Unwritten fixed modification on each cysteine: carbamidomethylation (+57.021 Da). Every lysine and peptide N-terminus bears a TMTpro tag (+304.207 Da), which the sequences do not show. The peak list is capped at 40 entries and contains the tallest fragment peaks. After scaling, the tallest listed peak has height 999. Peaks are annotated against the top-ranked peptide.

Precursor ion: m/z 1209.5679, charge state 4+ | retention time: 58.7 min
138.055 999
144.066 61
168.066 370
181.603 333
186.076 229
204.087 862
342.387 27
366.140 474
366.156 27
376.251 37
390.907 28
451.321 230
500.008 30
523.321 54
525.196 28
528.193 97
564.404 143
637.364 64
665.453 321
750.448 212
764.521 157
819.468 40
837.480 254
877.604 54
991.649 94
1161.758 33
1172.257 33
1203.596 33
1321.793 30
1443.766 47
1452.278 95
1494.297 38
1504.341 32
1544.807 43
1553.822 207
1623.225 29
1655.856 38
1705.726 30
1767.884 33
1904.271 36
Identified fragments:
y1 451.321
y2 564.404
y3 665.453
y4 764.521
y5 877.604
y6 991.649
y8 1161.758
y9 1321.793
b1 376.251
b2 523.321
b3 637.364
b4 750.448
b5 837.480
b5-H2O 819.468
oxonium HexNAc fragment 138.055
oxonium HexNAc fragment 144.066
oxonium HexNAc-2H2O 168.066
oxonium HexNAc-H2O 186.076
oxonium HexNAc 204.087
oxonium HexHexNAc 366.140
oxonium Hex2HexNAc 528.193
Y0++ 1452.278
Y1++ 1553.822
Top hit: AFNISPNDTSSGSCGINLVTLK, glycosylated (about 1931 Da of glycan, composition uncertain), taking the precursor as the M+1 isotope peak - highly likely, 90%

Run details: In terms of species, the sample is from Mus musculus. Sample conditions: multiplex: pooled TMTpro-16plex channels of mixed experimental conditions. Peptides were produced with trypsin as the protease. Instrument and fragmentation method: Orbitrap Eclipse, HCD.